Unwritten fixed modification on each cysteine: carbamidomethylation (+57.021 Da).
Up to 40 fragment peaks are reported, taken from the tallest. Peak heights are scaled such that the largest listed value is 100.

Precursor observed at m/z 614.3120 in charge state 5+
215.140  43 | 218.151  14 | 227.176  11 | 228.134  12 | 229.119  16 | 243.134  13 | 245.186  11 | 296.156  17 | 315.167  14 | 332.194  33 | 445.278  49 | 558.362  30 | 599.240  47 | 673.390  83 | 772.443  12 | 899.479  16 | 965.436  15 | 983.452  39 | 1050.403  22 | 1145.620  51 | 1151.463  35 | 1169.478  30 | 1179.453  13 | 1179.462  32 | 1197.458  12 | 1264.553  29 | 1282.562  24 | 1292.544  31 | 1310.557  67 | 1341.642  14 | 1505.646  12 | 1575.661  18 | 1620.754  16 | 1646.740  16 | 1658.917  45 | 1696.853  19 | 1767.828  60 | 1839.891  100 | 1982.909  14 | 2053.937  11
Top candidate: ELASQPDVDGFLVGGASLKPEFVDIINAK with a calcium ion in place of two protons (+37.947 Da) (unlocalised)
ID confidence: about even, 40%
Measured neutral mass: 3066.524 Da
Interpreted peaks:
218.151,y2
332.194,y3
445.278,y4
558.362,y5
673.390,y6
772.443,y7
1145.620,y10
1658.917,y16
243.134,b2
1050.403,b10
1197.458,b11
1310.557,b12
315.167,y3-17
296.156,b3-18
1179.462,b11-18
1292.544,b12-18
1505.646,b15-18
215.140,a2
1169.478,a11
1282.562,a12
227.176,internal II
228.134,internal IN
229.119,internal DI

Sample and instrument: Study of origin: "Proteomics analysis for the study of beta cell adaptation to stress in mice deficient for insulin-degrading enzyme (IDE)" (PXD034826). Biological source: Mus musculus. Sample details: strain: NOD; material: pancreatic islets. Proteins were subjected to digestion with trypsin. MS used: timsTOF. Fragments with a clear isotope pattern were recalculated as singly charged ions.